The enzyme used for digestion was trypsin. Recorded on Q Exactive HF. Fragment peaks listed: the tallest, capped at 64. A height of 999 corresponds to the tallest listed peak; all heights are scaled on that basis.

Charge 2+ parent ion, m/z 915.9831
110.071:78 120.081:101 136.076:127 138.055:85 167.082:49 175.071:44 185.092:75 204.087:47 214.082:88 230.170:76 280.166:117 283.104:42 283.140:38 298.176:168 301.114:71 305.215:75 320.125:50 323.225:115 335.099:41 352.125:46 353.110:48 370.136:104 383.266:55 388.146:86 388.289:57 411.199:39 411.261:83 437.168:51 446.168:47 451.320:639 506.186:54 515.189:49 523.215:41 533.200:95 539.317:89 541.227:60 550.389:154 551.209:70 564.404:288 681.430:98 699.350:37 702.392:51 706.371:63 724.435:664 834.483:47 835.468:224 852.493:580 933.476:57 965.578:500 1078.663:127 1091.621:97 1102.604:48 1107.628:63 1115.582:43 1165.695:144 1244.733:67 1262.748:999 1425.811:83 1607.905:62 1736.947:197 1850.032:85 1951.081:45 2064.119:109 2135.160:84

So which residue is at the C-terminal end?
That is lysine (K).

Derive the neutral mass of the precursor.
It comes to 1829.952 Da, via (m/z − 1.00728) × 2.

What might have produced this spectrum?
#1 SSGSSYPSLLQC[Carbamidomethyl]LK[TMTpro] [firm]

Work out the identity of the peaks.
imm Y 136.076, internal PS-H2O 167.082, b2 175.071, internal PS 185.092, b3-H2O 214.082, internal PSL-H2O 280.166, internal PSL 298.176, b4-H2O 301.114, cleaved tag 305.215, b5-H2O 388.146, internal PSLL 411.261, y1 451.320, internal PSLLQ 539.317, b6-H2O 551.209, y2 564.404, internal PSLLQC[Carbamidomethyl] 699.350, y3 724.435, y4-H2O 834.483, y4-NH3 835.468, y4 852.493, y5 965.578, y6 1078.663, y7 1165.695, y8-H2O 1244.733, y8 1262.748, y9 1425.811